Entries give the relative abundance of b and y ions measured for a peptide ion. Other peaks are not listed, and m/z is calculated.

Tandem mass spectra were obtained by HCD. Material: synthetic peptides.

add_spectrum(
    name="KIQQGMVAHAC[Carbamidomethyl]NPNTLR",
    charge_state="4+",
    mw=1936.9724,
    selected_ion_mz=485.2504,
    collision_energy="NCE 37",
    mz_array=[175.119, 242.186, 278.166, 288.203, 300.677, 370.245, 389.251, 479.236, 497.269, 503.294, 517.250, 532.787, 555.325, 600.346, 612.802, 669.824, 785.434, 856.471],
    intensity_array=[6269, 1251, 646, 2777, 5428, 671, 9999, 685, 3047, 8674, 658, 2641, 2840, 4044, 1947, 2041, 966, 3511],
    ion=["y1", "b2", "b5++", "y2", "y5++", "b3", "y3", "b13+++", "b9++", "y4", "b14+++", "b10++", "b5", "y5", "b11++", "b12++", "b7", "b8"]
)

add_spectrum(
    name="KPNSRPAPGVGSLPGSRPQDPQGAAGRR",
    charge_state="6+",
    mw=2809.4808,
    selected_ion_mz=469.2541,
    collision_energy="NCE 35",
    mz_array=[130.085, 175.119, 195.115, 226.155, 230.143, 251.145, 265.662, 294.172, 358.202, 376.214, 406.728, 424.741, 427.230, 453.251, 459.279, 464.241, 465.911, 484.919, 502.785, 517.270, 530.316, 531.296, 574.812, 576.797, 587.337, 631.354, 698.364, 699.371, 726.874, 751.421, 775.401, 795.427, 812.449, 905.495],
    intensity_array=[225, 1000, 58, 212, 98, 210, 111, 127, 184, 177, 9999, 155, 125, 1546, 179, 151, 289, 2029, 701, 7167, 151, 2010, 3930, 420, 545, 235, 223, 114, 109, 192, 102, 142, 105, 196],
    ion=["y3+++", "y1", "b5+++", "b2", "y4++", "b7+++", "y5++", "y6++", "y7++", "b7++", "y8++", "b8++", "b4", "b9++", "y4", "y9++", "y13+++", "y14+++", "b10++", "y15+++", "y5", "b11++", "b12++", "y11++", "y6", "b13++", "y13++", "b21+++", "y14++", "b7", "y15++", "y24+++", "y8", "b9"]
)

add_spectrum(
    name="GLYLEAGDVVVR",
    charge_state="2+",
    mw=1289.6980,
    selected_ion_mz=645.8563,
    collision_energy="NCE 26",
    mz_array=[171.113, 175.119, 274.187, 334.176, 373.256, 422.730, 447.260, 472.324, 479.272, 560.803, 576.303, 587.351, 644.373, 647.340, 704.361, 715.410, 819.388, 844.452, 918.457, 957.536, 1017.525, 1116.594, 1120.600],
    intensity_array=[529, 581, 608, 6264, 703, 94, 1318, 906, 430, 1695, 942, 734, 5693, 822, 156, 7480, 86, 9999, 170, 4821, 135, 70, 1072],
    ion=["b2", "y1", "y2", "b3", "y3", "y8++", "b4", "y4", "y9++", "y10++", "b5", "y5", "y6", "b6", "b7", "y7", "b8", "y8", "b9", "y9", "b10", "b11", "y10"]
)

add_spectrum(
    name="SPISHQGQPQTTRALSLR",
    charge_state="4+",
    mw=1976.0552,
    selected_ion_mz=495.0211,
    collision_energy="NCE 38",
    mz_array=[175.119, 185.092, 288.203, 298.176, 354.177, 375.235, 381.560, 408.756, 459.280, 488.319, 522.267, 523.309, 531.625, 559.356, 560.636, 571.836, 598.331, 630.682, 635.865, 664.376, 707.347, 728.405, 796.934, 835.406, 840.450],
    intensity_array=[2512, 1435, 244, 380, 156, 549, 1009, 268, 1680, 266, 302, 1527, 1527, 496, 1041, 9999, 502, 194, 612, 4621, 239, 4047, 401, 230, 603],
    ion=["y1", "b2", "y2", "b3", "b7++", "y3", "y10+++", "y7++", "y8++", "y4", "b5", "y9++", "y14+++", "y5", "y15+++", "y10++", "y16+++", "y17+++", "y11++", "y12++", "b7", "y13++", "y14++", "b8", "y15++"]
)

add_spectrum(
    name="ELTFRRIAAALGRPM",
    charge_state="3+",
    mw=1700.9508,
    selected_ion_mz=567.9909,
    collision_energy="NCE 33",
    mz_array=[150.058, 243.134, 247.111, 402.230, 460.234, 528.311, 565.327, 573.318, 621.870, 644.355, 715.392, 728.431, 730.419, 786.429],
    intensity_array=[2449, 4787, 9999, 2952, 5240, 1386, 1273, 4833, 1848, 4487, 6458, 1576, 1603, 4903],
    ion=["y1", "b2", "y2", "b6++", "y4", "y10++", "b10++", "y5", "b11++", "y6", "y7", "b13++", "y13++", "y8"]
)

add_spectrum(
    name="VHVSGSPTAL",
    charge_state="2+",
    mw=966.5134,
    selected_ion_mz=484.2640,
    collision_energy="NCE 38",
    mz_array=[132.102, 203.139, 237.135, 284.148, 304.187, 332.674, 336.203, 401.239, 423.235, 480.257, 567.289, 664.341, 765.389, 836.426],
    intensity_array=[5463, 2973, 9999, 129, 93, 134, 5693, 282, 977, 1050, 7968, 157, 575, 200],
    ion=["y1", "y2", "b2", "b6++", "y3", "b7++", "b3", "y4", "b4", "b5", "b6", "b7", "b8", "b9"]
)

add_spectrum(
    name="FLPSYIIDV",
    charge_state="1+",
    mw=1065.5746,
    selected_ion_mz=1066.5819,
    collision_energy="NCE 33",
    mz_array=[261.160, 445.245, 608.308, 721.392, 806.429],
    intensity_array=[6474, 1819, 9999, 4555, 1985],
    ion=["b2", "b4", "b5", "b6", "y7"]
)

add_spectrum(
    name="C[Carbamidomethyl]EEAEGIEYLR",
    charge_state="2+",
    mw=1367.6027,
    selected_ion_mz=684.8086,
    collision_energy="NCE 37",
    mz_array=[175.119, 288.203, 290.081, 419.123, 451.266, 490.160, 580.309, 693.393, 750.414, 879.457, 950.494, 1079.537, 1208.579],
    intensity_array=[6391, 2534, 7397, 5307, 2827, 721, 3269, 1295, 9999, 5268, 7118, 7123, 738],
    ion=["y1", "y2", "b2", "b3", "y3", "b4", "y4", "y5", "y6", "y7", "y8", "y9", "y10"]
)

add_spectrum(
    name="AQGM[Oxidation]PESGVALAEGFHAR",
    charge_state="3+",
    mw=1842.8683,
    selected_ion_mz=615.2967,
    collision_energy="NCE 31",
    mz_array=[175.119, 200.103, 246.156, 257.124, 294.156, 358.677, 383.215, 394.196, 404.160, 450.738, 486.257, 530.283, 587.305, 607.817, 672.339, 716.347, 720.865, 774.309, 787.385, 794.383, 822.894, 873.377, 900.469, 971.506, 1070.574, 1127.596, 1214.628, 1440.723],
    intensity_array=[1334, 3579, 744, 4267, 623, 568, 1233, 1359, 2494, 1018, 812, 1174, 5839, 807, 536, 5253, 9999, 1207, 8642, 583, 1025, 1114, 3403, 5869, 831, 1070, 2232, 1032],
    ion=["y1", "b2", "y2", "b3", "y5++", "y6++", "y3", "y7++", "b4", "y8++", "y9++", "y4", "y5", "y12++", "y13++", "y6", "y14++", "b8", "y7", "y15++", "y16++", "b9", "y8", "y9", "y10", "y11", "y12", "y14"]
)

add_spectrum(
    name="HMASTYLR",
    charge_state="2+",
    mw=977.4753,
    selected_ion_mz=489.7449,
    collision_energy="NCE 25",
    mz_array=[175.119, 269.107, 288.203, 340.144, 421.215, 427.176, 451.266, 528.224, 552.314, 639.346, 691.287, 710.383, 804.371, 841.424],
    intensity_array=[726, 5815, 46, 480, 45, 49, 107, 35, 188, 1676, 236, 9999, 223, 6191],
    ion=["y1", "b2", "y2", "b3", "y7++", "b4", "y3", "b5", "y4", "y5", "b6", "y6", "b7", "y7"]
)

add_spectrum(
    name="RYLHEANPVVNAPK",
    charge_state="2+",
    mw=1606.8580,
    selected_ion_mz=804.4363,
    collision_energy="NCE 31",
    mz_array=[147.113, 244.166, 315.203, 429.246, 442.722, 491.249, 528.314, 540.783, 570.315, 590.317, 647.339, 682.857, 699.357, 724.435, 770.394, 884.437, 909.515, 1038.558, 1080.558, 1179.627, 1293.670, 1364.707],
    intensity_array=[1049, 9999, 2179, 2466, 2163, 3674, 1516, 4150, 471, 1970, 3454, 3618, 1045, 1265, 421, 3415, 335, 482, 1805, 2627, 2276, 5248],
    ion=["y1", "y2", "y3", "y4", "b7++", "b8++", "y5", "b9++", "b4", "b10++", "b11++", "b12++", "b5", "y7", "b6", "b7", "y9", "y10", "b9", "b10", "b11", "b12"]
)

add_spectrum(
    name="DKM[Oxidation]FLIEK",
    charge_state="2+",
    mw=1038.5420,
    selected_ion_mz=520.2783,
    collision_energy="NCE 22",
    mz_array=[147.113, 244.129, 276.155, 389.239, 391.165, 447.225, 462.765, 538.233, 649.392, 651.317, 764.401, 796.427, 893.444],
    intensity_array=[2883, 3471, 2339, 1365, 828, 132, 9999, 423, 2676, 1092, 1667, 5732, 2015],
    ion=["y1", "b2", "y2", "y3", "b3", "b7++", "y7++", "b4", "y5", "b5", "b6", "y6", "b7"]
)

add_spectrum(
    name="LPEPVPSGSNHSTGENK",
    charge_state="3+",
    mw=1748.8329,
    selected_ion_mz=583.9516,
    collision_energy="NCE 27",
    mz_array=[147.113, 211.144, 261.156, 340.187, 386.683, 447.220, 515.731, 536.308, 548.267, 558.278, 559.247, 601.794, 607.773, 635.299, 657.308, 705.834, 745.350, 770.355, 772.358, 802.371, 818.882, 978.489, 1030.455, 1117.487, 1214.540, 1313.608],
    intensity_array=[283, 1149, 873, 1794, 122, 98, 220, 307, 229, 242, 248, 233, 9999, 661, 756, 7802, 370, 1089, 163, 146, 820, 137, 109, 105, 1293, 73],
    ion=["y1", "b2", "y2", "b3", "y7++", "y4", "y10++", "b5", "y5", "b11++", "y11++", "b12++", "y12++", "y6", "y13++", "y14++", "b15++", "y15++", "y7", "b16++", "y16++", "b10", "y10", "y11", "y12", "y13"]
)